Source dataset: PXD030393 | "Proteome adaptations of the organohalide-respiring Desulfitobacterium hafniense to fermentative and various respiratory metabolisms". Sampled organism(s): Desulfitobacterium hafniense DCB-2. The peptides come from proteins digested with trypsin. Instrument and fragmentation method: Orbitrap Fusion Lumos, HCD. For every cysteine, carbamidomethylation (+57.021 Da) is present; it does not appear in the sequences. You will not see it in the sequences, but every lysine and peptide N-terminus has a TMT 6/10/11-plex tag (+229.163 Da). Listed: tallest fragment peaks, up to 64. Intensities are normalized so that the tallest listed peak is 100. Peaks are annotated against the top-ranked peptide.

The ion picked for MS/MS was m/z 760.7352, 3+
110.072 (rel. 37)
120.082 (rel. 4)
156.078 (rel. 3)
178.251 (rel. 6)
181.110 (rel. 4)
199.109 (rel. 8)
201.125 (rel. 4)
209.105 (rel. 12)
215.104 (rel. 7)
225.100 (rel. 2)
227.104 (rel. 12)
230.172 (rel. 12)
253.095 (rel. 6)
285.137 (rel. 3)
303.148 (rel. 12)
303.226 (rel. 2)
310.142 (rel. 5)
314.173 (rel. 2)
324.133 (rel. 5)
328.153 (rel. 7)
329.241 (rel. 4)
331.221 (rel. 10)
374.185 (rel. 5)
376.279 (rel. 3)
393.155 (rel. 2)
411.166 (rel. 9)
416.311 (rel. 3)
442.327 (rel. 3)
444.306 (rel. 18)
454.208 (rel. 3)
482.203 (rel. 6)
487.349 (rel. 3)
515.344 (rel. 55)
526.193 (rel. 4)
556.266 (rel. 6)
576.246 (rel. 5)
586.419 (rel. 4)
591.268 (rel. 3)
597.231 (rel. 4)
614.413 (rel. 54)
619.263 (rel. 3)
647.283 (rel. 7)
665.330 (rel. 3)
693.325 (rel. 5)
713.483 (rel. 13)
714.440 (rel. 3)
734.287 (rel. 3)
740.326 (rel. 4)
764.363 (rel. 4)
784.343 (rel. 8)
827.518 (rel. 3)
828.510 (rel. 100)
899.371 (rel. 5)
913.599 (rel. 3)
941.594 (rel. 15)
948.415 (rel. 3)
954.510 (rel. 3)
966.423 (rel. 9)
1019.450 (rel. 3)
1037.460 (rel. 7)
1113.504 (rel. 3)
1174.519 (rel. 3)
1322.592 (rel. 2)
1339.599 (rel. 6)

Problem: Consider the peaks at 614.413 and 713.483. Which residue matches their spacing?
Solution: The difference is 99.070, which corresponds to valine (V), residue mass 99.068.

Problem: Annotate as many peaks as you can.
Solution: 303.148 (y2) | 374.185 (y3) | 576.246 (y5) | 647.283 (y6) | 784.343 (y7) | 899.371 (y8) | 1113.504 (y10) | 1339.599 (y12) | 331.221 (b1) | 444.306 (b2) | 515.344 (b3) | 614.413 (b4) | 713.483 (b5) | 828.510 (b6) | 941.594 (b7) | 285.137 (y2-H2O) | 303.226 (a1) | 416.311 (a2) | 487.349 (a3) | 586.419 (a4) | 913.599 (a7) | 181.110 (int HA-CO) | 199.109 (int PE-CO) | 209.105 (int HA) | 215.104 (int VD) | 225.100 (int DH-CO) | 227.104 (int PE) | 253.095 (int DH) | 310.142 (int PET-H2O) | 314.173 (int VVD) | 324.133 (int DHA) | 328.153 (int PET) | 411.166 (int DHAS) | 556.266 (int PETLD) | 693.325 (int PETLDH) | 110.072 (Imm-H) | 120.082 (Imm-F) | 230.172 (cleaved tag)

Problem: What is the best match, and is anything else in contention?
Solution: TLAVVDIPETLDHASDAHF (99%)

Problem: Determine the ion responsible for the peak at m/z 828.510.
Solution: m/z: 828.510 | Ion: b6 | Description: the first 6 residues (TLAVVD), charge 1+

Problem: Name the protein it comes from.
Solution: Transcriptional regulator, XRE family (Dhaf_1442, B8FNX1), residues 85 to 103.

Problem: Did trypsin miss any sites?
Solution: There are none.